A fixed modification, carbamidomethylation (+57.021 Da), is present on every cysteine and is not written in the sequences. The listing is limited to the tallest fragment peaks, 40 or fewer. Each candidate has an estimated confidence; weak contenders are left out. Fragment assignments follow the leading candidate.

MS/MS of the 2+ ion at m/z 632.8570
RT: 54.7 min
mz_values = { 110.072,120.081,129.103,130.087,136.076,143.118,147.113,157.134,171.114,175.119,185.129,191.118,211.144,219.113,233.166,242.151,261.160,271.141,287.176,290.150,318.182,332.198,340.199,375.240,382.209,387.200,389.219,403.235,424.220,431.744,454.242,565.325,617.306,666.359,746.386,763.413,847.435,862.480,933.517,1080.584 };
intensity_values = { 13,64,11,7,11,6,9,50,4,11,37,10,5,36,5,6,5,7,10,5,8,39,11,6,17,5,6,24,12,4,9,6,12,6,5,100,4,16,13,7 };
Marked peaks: 147.113 (y1), 424.220 (y3), 666.359 (y4), 763.413 (y5), 382.209 (y5++), 862.480 (y6), 431.744 (y6++), 933.517 (y7), 1080.584 (y8), 185.129 (b2), 332.198 (b3), 403.235 (b4), 129.103 (y1-H2O), 130.087 (y1-NH3), 746.386 (y5-NH3), 157.134 (a2), 375.240 (a4), 143.118 (internal AV-CO), 171.114 (internal AV), 191.118 (internal FA-CO), 219.113 (internal FA), 233.166 (internal LF-CO), 261.160 (internal LF), 318.182 (internal FAV), 340.199 (internal PK[+114.0429]), 454.242 (internal PK[+114.0429]N), 617.306 (internal PK[+114.0429]NY), 120.081 (Imm-F), 136.076 (Imm-Y)
Best candidate: ALFAVPK[+114.0429]NYK (confidence 0.99)
Modified residues: a diglycine remnant of ubiquitin on K7; Formula: C60H93N15O15; Explained intensity: 87%; Cleavages seen: 7 of 9; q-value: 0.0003; Protein's organism: Homo sapiens; Measured neutral mass: 1263.699 Da; Order taken from the database: A1-L2, N8-Y9

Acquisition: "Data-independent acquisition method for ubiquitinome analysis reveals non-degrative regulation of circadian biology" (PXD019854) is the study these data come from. Sample species: Homo sapiens. Recorded for this sample: strain: U2OS; material: cells; treatment: MG132 (proteasome inhibitor); dose: 10 µM; time: 4 h; medium: DMEM with 10% fetal bovine serum; extract: diGly (K-ε-GG) antibody enrichment; fraction: pool P2. Proteolytic enzyme: trypsin. Recorded with HCD fragmentation (instrument: Q Exactive).